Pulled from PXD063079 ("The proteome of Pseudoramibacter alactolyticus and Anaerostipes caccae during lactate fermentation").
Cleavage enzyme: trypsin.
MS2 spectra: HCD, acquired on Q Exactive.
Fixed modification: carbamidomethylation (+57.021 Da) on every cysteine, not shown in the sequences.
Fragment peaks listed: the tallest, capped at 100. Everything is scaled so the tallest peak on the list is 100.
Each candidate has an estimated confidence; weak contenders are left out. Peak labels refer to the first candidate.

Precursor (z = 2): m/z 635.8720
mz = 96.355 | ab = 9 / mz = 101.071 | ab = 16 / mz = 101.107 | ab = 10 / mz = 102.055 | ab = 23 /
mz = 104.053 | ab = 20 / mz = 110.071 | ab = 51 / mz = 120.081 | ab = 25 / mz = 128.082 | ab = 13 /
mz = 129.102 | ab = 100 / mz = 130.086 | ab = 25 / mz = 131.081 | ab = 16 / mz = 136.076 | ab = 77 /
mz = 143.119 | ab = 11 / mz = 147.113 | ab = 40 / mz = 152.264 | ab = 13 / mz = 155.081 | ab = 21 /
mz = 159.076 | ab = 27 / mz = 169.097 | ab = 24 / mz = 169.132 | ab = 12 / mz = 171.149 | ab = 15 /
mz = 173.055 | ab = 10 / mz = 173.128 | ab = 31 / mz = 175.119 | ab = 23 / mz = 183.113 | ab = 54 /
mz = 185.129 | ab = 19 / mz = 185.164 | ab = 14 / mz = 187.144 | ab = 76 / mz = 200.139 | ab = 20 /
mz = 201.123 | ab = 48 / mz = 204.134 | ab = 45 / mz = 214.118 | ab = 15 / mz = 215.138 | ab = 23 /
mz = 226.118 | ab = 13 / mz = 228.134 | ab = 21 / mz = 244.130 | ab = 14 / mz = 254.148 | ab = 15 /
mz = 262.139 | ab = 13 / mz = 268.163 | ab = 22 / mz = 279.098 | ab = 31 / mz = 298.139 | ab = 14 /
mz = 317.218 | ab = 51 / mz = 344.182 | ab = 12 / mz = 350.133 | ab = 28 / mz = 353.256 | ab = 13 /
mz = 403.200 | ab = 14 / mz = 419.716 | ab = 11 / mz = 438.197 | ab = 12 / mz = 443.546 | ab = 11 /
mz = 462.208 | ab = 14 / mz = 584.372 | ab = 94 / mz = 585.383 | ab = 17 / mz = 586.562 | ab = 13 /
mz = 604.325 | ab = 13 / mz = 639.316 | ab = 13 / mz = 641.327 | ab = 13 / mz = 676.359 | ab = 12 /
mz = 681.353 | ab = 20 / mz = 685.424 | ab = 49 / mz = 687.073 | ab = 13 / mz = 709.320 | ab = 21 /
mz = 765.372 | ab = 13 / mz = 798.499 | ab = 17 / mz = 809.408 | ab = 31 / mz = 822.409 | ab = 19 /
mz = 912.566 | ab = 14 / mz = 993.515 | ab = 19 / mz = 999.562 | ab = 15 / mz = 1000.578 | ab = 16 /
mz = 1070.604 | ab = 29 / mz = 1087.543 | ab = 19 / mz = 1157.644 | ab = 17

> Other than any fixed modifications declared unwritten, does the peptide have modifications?
The answer is no.

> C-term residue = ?
Lysine, written K.

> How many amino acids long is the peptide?
13 residues.

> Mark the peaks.
y1 +K (147.11), y2 +G (204.13), y3 +I (317.22), y6 +PAV (584.37), y7 +T (685.42), y8 +L (798.50), y9 +N (912.57), y11 +AS (1070.60), y12 +S (1157.64), b2 +IS (201.12), y1-H2O (129.10), y1-NH3 (130.09), b2-H2O (183.11), b3-H2O (254.15), a2 (173.13), internal-PAV (268.16), K immonium (101.11)

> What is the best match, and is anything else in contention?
{"ISASNLTPAVIGK": 0.99}

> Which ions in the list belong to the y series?
y1, y2, y3, y6, y7, y8, y9, y11 and y12.

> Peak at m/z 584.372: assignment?
Peak m/z 584.372 -> y6: the last 6 residues (PAVIGK), charge 1+.

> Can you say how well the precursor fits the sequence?
The computed m/z is 635.8719; the error is therefore +0.2 ppm.

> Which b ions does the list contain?
b2.